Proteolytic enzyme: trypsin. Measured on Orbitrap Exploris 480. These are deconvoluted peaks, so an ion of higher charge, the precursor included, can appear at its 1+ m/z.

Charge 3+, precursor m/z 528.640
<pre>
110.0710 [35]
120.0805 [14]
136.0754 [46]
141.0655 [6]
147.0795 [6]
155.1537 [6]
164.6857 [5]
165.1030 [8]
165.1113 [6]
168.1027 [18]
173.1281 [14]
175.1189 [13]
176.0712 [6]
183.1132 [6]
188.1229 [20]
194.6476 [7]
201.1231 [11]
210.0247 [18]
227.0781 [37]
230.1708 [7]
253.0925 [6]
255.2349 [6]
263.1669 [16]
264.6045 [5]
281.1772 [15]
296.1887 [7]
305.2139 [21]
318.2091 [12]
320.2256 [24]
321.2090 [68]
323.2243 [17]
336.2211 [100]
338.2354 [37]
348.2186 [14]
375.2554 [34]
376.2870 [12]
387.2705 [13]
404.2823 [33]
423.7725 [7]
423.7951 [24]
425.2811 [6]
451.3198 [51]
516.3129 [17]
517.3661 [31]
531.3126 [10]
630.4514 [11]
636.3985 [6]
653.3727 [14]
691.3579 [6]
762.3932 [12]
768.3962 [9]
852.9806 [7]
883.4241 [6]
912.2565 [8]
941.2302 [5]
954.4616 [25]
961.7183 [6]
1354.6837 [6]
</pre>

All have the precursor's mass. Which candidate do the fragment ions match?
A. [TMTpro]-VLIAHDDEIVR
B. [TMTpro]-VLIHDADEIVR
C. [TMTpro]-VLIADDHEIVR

Choice C ([TMTpro]-VLIADDHEIVR). The number of matched b and y ions is 8 for A, 7 for B and 10 for C.

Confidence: very strong
Explained peaks:
Imm-H 110.0710
y1 175.1189
intact tag 305.2139
a1 376.2870
y3 387.2705
b1 404.2823
y4 516.3129
b2 517.3661
b3 630.4514
y5 653.3727
y6 768.3962
y7 883.4241
y8 954.4616